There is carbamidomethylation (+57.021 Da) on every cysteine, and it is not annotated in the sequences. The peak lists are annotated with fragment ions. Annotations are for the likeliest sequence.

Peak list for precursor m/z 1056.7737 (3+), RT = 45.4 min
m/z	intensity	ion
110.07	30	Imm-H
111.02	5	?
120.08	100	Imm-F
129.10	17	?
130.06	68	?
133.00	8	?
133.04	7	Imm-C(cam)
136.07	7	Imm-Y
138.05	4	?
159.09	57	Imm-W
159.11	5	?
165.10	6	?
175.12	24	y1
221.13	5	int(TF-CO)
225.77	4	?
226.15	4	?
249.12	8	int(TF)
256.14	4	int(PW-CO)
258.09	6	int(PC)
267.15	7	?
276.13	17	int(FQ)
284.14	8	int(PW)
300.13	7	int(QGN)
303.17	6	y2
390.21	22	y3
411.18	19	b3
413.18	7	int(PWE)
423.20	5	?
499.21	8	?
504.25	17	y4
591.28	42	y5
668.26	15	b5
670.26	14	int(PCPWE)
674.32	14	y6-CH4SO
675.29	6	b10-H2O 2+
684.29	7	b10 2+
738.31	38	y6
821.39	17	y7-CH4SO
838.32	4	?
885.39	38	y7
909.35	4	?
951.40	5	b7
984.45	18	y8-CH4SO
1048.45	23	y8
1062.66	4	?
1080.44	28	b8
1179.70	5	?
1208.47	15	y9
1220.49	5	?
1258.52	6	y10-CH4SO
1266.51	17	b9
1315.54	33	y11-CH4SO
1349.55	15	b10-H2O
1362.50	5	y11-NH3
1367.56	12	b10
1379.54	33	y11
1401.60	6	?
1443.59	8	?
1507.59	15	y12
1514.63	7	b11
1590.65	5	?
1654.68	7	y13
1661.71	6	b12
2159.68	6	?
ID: LCHPCPWEWTFFQGNCYFM(+15.99)SNSQR, probability 0.99
Intensity explained: 81%
Bonds covered: 18 of 23
Protein: CD209 antigen (CD209, Q9NNX6)
Location: 252-275
Taxon: Homo sapiens
Observed mass: 3167.299 Da
Order taken from the database: L1-H3, P4-C5, P6-W7, G14-N15

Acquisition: Source species: Homo sapiens. The sample: material: urine; clinical group: healthy; extract: protein fraction (ultrafiltration retentate, digested); fraction: fraction 7-9; method: LC-MS/MS, Q Exactive. Ion dissociation was performed by HCD.